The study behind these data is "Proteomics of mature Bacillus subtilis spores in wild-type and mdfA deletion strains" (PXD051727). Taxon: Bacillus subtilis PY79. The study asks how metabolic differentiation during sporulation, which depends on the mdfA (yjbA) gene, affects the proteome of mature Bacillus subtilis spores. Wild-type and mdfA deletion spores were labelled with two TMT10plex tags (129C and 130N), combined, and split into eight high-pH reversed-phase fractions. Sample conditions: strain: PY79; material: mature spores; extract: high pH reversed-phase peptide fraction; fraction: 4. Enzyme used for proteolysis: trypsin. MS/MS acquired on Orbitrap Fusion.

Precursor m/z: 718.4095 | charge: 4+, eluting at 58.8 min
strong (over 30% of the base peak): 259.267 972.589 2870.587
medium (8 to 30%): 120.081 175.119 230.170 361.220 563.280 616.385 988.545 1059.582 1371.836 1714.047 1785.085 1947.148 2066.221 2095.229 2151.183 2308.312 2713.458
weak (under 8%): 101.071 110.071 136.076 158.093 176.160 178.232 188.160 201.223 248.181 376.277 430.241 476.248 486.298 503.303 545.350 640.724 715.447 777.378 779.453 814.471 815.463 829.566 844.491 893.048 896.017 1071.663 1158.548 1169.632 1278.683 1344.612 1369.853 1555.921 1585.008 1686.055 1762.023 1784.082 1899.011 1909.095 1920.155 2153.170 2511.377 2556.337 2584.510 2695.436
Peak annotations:
175.119 → y1 +R
361.220 → y3 +SV
1899.011 → y15
972.589 → b5
1071.663 → b6 +V
1585.008 → b9 +VK(+229.16)G
1714.047 → b10 +E
1785.085 → b11 +A
893.048 → b11^2
2095.229 → b13 +YF
158.093 → y1-NH3
1686.055 → a10
2870.587 → p
120.081 → imm(F)
136.076 → imm(Y)
230.170 → cleaved tag
Best match: (+229.16)-GNK(+229.16)VDVVK(+229.16)GEAYFVDSNSVR
Confidence in the match: 90%
Elemental formula: C119[13C]12H211N30[15N]3O38; Monoisotopic mass: 2869.5906 Da; Matched intensity: 35%; Cleavages seen: 8 of 19; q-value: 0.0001; Order not fixed by the main ion series: G1-D5, V7-G9, Y12-F13, V14-N17, S18-V19